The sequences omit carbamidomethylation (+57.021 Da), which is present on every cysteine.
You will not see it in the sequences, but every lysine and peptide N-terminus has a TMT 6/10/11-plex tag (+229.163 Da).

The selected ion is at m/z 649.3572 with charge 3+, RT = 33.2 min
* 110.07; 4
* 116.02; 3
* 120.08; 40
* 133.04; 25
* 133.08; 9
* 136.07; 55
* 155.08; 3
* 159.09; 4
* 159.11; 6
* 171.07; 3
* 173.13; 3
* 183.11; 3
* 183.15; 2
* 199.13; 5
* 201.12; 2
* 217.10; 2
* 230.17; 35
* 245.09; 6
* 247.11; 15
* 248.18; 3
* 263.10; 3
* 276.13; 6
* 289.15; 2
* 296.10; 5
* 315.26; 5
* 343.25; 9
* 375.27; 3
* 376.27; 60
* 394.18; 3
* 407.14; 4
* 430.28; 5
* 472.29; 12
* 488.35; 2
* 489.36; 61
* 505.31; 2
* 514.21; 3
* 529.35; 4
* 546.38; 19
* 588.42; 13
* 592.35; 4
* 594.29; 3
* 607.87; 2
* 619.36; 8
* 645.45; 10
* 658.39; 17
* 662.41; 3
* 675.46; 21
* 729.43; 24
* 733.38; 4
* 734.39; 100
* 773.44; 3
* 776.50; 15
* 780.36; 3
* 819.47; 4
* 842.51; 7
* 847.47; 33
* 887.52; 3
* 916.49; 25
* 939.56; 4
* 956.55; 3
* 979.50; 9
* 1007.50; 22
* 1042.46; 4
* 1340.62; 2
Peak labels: 376.27 = y1 +K, 489.36 = y2 +L, 588.42 = y3 +V, 675.46 = y4 +S, 776.50 = y5 +T, 939.56 = y6 +Y, 343.25 = b1 +I, 472.29 = b2 +E, 619.36 = b3 +F, 734.39 = b4 +D, 847.47 = b5 +I, 1007.50 = b6 +C, 1340.62 = b9-H2O, 315.26 = a1, 819.47 = a5, 979.50 = a6, 263.10 = int. FD, 120.08 = immonium F, 133.04 = immonium C(cam), 136.07 = immonium Y, 230.17 = tag ion
Match: IEFDICYTSVLK
Confidence in the match: 0.99
Next best: none
Chemical formula: C84[13C]8H146N16[15N]2O25S; Theoretical neutral mass: 1945.0636 Da; Mass error: -7.1 ppm; Explained intensity: 68%; Bond coverage: 11 of 11; Observed mass: 1945.050 Da; Residues whose order the peaks leave open: none

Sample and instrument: The digestion used trypsin. Fragmentation used: HCD.